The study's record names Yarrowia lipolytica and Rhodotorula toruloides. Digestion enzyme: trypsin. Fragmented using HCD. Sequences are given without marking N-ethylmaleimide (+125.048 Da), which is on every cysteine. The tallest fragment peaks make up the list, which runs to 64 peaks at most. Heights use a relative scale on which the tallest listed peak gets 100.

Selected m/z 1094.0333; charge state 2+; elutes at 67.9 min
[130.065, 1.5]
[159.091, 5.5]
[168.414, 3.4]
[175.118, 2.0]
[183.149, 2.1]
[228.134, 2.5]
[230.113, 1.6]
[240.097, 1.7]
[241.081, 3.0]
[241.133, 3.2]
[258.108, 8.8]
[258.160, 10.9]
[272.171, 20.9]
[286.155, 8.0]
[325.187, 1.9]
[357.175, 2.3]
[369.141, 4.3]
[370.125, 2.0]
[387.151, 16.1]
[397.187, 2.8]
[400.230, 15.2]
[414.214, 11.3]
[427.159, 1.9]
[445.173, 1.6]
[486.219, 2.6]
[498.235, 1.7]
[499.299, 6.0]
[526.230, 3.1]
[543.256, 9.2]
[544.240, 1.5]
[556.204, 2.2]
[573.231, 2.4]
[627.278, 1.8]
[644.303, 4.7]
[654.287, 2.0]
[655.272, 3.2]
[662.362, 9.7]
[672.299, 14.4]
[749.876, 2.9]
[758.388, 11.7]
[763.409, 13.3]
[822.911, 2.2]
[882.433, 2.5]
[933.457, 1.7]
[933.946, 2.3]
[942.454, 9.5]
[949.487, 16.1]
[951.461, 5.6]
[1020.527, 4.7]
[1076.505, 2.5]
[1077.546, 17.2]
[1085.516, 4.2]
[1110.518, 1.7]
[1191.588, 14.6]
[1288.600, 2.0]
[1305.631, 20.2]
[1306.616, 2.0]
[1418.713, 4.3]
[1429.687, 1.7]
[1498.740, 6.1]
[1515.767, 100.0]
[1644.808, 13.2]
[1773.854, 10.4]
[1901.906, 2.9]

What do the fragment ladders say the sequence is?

The precursor appears at m/z 1094.0333 with charge 2+; its neutral mass is 2186.052 Da.

For the y series, read from the C-terminus and start from water plus a proton (19.018):
y1 175.118: +156.100 = R
y2 272.171: +97.053 = P
y3 400.230: +128.059 = Q
y4 499.299: +99.069 = V
y5 662.362: +163.063 = Y
y6 763.409: +101.047 = T
y7 949.487: +186.078 = W
y8 1020.527: +71.040 = A
y9 1077.546: +57.019 = G
y10 1191.588: +114.042 = N
y11 1305.631: +114.043 = N
y12 1418.713: +113.082 = L/I
y13 1515.767: +97.054 = P
y14 1644.808: +129.041 = E
y15 1773.854: +129.046 = E
y16 1901.906: +128.052 = Q
Subtract the last y ion from the whole peptide (MH+): 285.15 = a gap that could be E + R, or V + W

b series, N-terminal end first, starting from the mass of a proton (1.007):
b2 286.155: +285.148 = a gap that could be E + R, or V + W
b3 414.214: +128.059 = Q
b4 543.256: +129.042 = E
b5 672.299: +129.043 = E
b7 882.433: +210.134 = a gap that could be L/I + P
b9 1110.518: +228.085 = a gap that could be M + P, or N + N

Sequence with mass gaps: <285.148>QEEPLNNGAWTYVQPR. Mass does not tell L from I, so L stands for either.

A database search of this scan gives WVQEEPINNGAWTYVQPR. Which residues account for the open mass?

The gap of 285.148 is WV, calculated 285.148.
The whole peptide comes to 2186.055 Da, against 2186.052 measured.

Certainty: 99%
Peak labels: 1515.767 -> y13; 272.171 -> y2; 1305.631 -> y11; 1077.546 -> y9; 387.151 -> QEE internal; 949.487 -> y7; 400.230 -> y3; 1191.588 -> y10; 672.299 -> b5; 763.409 -> y6; 1644.808 -> y14; 758.388 -> y13^2; 414.214 -> b3; 258.160 -> a2; 1773.854 -> y15; 662.362 -> y5; 942.454 -> y16-H2O^2; 543.256 -> b4; 258.108 -> QE internal; 286.155 -> b2; 1498.740 -> y13-NH3; 499.299 -> y4; 951.461 -> y16^2; 159.091 -> imm(W); 644.303 -> a5; 1020.527 -> y8; 369.141 -> QEE-H2O internal; 1418.713 -> y12; 1085.516 -> precursor-NH3^2; 655.272 -> b5-NH3; 526.230 -> b4-NH3; 1901.906 -> y16; 749.876 -> y13-NH3^2; 397.187 -> b3-NH3; 486.219 -> VQEE internal; 228.134 -> VQ internal; 882.433 -> b7; 357.175 -> VQE internal; 822.911 -> y14^2; 175.118 -> y1; 654.287 -> b5-H2O; 1288.600 -> y11-NH3; 325.187 -> PIN internal; 1110.518 -> b9; 240.097 -> QE-H2O internal; 230.113 -> QE-CO internal